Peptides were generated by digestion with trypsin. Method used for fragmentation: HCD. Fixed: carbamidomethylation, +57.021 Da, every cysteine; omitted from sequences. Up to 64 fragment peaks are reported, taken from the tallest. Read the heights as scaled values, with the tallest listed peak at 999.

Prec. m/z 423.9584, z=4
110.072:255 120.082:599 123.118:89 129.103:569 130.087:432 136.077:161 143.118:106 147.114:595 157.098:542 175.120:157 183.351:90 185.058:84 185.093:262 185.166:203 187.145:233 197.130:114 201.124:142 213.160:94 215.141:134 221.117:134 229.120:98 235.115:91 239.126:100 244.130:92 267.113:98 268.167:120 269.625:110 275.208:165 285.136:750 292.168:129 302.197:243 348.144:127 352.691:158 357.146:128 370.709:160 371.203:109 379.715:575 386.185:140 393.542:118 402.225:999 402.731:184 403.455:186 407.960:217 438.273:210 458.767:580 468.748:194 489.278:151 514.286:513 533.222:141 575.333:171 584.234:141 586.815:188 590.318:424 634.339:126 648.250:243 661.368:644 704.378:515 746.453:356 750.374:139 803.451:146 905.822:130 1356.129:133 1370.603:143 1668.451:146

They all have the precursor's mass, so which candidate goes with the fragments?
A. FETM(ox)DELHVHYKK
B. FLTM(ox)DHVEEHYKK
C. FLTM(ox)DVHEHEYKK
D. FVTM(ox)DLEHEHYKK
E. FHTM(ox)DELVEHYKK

E fits best.

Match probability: 99%
Peak identities:
- 110.072: H immonium
- 120.082: F immonium
- 129.103: y1-H2O
- 130.087: y1-NH3
- 136.077: Y immonium
- 147.114: y1
- 185.166: internal-LV-CO
- 201.124: internal-VE-CO
- 213.160: internal-LV
- 229.120: internal-VE
- 267.113: b4^2+
- 275.208: y2
- 285.136: b2
- 292.168: internal-YK
- 352.691: y5^2+
- 386.185: b3
- 402.225: y6^2+
- 407.960: precursor-CH4SO^4+
- 438.273: y3
- 458.767: y7^2+
- 514.286: y8-H2O^2+
- 533.222: b4
- 575.333: y4
- 648.250: b5
- 704.378: y5
- 803.451: y6